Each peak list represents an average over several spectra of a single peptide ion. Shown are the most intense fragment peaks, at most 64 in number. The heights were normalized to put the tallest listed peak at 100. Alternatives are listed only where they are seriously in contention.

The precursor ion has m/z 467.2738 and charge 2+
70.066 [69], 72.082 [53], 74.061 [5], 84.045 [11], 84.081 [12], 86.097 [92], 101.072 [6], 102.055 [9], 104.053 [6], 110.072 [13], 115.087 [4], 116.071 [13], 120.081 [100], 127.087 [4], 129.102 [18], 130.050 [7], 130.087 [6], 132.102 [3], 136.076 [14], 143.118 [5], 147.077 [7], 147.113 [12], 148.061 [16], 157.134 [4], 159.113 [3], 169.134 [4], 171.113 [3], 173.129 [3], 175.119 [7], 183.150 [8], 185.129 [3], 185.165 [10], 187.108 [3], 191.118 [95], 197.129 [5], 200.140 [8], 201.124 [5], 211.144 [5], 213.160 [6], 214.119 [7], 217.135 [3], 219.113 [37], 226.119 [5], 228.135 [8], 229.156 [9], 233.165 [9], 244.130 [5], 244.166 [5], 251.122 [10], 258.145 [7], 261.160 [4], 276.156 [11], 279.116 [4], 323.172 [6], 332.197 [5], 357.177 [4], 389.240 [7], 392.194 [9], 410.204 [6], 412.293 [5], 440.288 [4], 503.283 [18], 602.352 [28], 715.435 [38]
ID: AFLVNIEK (99%)
Modified residues: none
Chemical formula: C44H72N10O12
Calculated monoisotopic mass: 932.5331 Da
Matched intensity: 68%
Bonds covered: 6 of 7
Order not fixed by the main ion series: A1-F2
Peaks accounted for:
ion	m/z
imm F	120.081
a2	191.118
imm L/I	86.097
imm V	72.082
y6	715.435
b2	219.113
y5	602.352
y4	503.283
y1-H2O	129.102
imm K-NH3	84.081
y1	147.113
imm E-H2O	84.045
y2	276.156
internal-LV-CO	185.165
imm E	102.055
internal-FL-CO	233.165
internal-NI-CO	200.140
internal-NI	228.135
y3	389.240
y2-H2O	258.145
internal-VN	214.119
internal-LV	213.160
y1-NH3	130.087
b3	332.197
internal-FL	261.160
internal-NIE	357.177
internal-LVNI	440.288

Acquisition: The sample comes from Escherichia coli. Note that fragmentation was by HCD.